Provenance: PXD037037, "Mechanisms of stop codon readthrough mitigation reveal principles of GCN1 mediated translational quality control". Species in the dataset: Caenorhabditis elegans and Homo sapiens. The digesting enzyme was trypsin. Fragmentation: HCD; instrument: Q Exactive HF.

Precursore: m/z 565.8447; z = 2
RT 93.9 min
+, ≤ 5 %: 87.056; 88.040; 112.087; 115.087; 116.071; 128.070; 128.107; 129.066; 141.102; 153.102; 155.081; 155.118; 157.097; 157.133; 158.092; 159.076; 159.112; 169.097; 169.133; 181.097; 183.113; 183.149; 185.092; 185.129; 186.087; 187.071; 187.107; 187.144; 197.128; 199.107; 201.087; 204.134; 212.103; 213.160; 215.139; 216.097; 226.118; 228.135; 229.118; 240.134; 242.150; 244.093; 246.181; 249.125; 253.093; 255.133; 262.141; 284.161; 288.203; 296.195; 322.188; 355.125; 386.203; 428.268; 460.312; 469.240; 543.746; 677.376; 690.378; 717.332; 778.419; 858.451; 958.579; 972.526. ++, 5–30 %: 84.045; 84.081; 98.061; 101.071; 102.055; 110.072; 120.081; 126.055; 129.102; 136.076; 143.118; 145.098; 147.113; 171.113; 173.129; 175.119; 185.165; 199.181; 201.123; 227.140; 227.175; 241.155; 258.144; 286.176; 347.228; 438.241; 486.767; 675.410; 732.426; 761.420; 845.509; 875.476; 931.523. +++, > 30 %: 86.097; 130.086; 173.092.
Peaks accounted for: 147.11 -> y1, 246.18 -> y2, 347.23 -> y3, 460.31 -> y4, 675.41 -> y7, 732.43 -> y8, 845.51 -> y9, 173.09 -> b2, 286.18 -> b3, 129.10 -> y1-H2O, 130.09 -> y1-NH3, 155.08 -> b2-H2O, 145.10 -> a2, 186.09 -> GGA internal, 216.10 -> GAS internal, 228.14 -> IGG internal, 84.08 -> imm(K-NH3), 86.10 -> imm(L/I)
Ranking:
1. TAIIGGASLTVK | secure
Modified residues: none
Chemical formula: C50H91N13O16
Calculated monoisotopic mass: 1129.6707 Da
Mass error: +3.7 ppm
Intensity explained: 41%
Bonds covered: 8 of 11
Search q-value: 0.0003
From protein: CUB-like domain-containing protein (CELE_K08D8.6, G5ECH9)
Organism: Caenorhabditis elegans
Measured neutral mass: 1129.675 Da